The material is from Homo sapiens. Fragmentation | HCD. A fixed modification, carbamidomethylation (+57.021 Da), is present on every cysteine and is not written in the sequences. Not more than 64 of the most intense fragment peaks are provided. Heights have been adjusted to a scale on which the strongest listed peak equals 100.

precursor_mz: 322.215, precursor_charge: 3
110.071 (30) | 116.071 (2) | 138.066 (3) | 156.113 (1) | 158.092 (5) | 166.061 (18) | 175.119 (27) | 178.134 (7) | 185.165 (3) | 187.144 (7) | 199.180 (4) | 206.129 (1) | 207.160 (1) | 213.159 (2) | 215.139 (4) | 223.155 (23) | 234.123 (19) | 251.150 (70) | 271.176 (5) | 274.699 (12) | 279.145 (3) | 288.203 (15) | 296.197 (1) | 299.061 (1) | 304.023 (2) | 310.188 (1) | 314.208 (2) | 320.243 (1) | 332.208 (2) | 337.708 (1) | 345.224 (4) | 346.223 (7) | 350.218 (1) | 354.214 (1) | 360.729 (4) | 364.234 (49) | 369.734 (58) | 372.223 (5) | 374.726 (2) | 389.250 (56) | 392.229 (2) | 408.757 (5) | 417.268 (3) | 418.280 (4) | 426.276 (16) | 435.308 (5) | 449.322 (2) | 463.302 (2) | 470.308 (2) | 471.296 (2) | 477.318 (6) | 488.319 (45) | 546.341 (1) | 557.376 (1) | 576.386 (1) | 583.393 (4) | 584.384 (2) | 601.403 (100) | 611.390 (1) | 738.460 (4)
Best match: LLHLVTLR
Estimated probability: 99%
Not ruled out: none found
PTMs: none; Formula: C45H81N13O10; Share of listed intensity explained: 84%; Cleavages seen: 7 of 7; Source protein: Calpain-13 (CAPN13, Q6MZZ7); Species: Homo sapiens
Identified fragments: y_1+ at 175.119, y_2+ at 288.203, y_3+ at 389.250, y_4+ at 488.319, y_5+ at 601.403, y_6+ at 738.460, y_6++ at 369.734, y_7++ at 426.276, b_3+ at 364.234, b_4+ at 477.318, b_5+ at 576.386, y_1-NH3+ at 158.092, y_2-NH3+ at 271.176, y_3-NH3+ at 372.223, y_4-H2O+ at 470.308, y_4-NH3+ at 471.296, y_5-H2O+ at 583.393, y_6-H2O++ at 360.729, y_7-H2O++ at 417.268, b_3-H2O+ at 346.223, a_2+ at 199.180, a_4+ at 449.322, int LV-CO at 185.165, int TL-CO at 187.144, int LV at 213.159, int TL at 215.139, int LH-CO at 223.155, int LH at 251.150, int LVT-H2O at 296.197, int LVT at 314.208, int HLV at 350.218, int LHLV at 463.302, H immonium at 110.071